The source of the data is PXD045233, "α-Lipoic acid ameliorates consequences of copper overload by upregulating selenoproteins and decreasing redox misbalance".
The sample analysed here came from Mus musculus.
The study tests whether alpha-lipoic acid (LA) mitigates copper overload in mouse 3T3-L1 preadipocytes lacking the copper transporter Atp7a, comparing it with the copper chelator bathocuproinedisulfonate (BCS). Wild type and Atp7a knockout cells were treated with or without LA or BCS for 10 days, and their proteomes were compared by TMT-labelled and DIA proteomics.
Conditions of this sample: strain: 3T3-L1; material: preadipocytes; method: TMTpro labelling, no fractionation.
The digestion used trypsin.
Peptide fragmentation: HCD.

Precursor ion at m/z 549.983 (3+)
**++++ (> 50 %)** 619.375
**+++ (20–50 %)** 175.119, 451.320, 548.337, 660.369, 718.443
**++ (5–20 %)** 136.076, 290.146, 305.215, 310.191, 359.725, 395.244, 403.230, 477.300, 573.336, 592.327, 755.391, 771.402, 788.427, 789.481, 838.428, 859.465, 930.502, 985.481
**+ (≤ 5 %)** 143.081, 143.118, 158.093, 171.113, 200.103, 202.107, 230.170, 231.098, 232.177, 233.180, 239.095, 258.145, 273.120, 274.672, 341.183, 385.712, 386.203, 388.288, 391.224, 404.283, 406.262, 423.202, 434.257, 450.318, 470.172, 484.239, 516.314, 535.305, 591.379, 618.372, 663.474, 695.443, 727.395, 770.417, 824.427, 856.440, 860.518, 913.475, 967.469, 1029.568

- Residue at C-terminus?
  Arginine (R).

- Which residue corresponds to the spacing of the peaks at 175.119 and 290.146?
  Taking the difference yields 115.027, in agreement with aspartate (D), residue mass 115.027.

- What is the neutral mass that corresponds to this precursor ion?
  With 1.00728 as the proton mass, (m/z − 1.00728) × 3 = 1646.927 Da.

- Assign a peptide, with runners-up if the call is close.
  #1 [+304.2071]-TAAAVAAQSGILDR: 99%

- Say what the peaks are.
  619.375 -> b4, 548.337 -> b3, 660.369 -> y6, 718.443 -> b5, 175.119 -> y1, 859.465 -> y8, 573.336 -> y5, 930.502 -> y9, 788.427 -> y7, 789.481 -> b6, 771.402 -> y7-NH3, 477.300 -> b2, 403.230 -> y3, 290.146 -> y2, 305.215 -> whole tag, 385.712 -> y7-H2O++, 591.379 -> a4, 273.120 -> y2-NH3, 406.262 -> b1, 143.118 -> internal AV-CO, 860.518 -> b7, 200.103 -> internal AQ, 913.475 -> y9-NH3, 143.081 -> internal AA, 258.145 -> internal SGI, 770.417 -> y7-H2O, 158.093 -> y1-NH3, 171.113 -> internal AV, 516.314 -> y4, 386.203 -> y3-NH3, 1029.568 -> y10

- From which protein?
  Sulfide:quinone oxidoreductase, mitochondrial (Sqor, Q9R112), residues 345 to 358.

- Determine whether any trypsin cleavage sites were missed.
  Missed cleavages: none.

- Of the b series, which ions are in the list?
  b1, b2, b3, b4, b5, b6 and b7.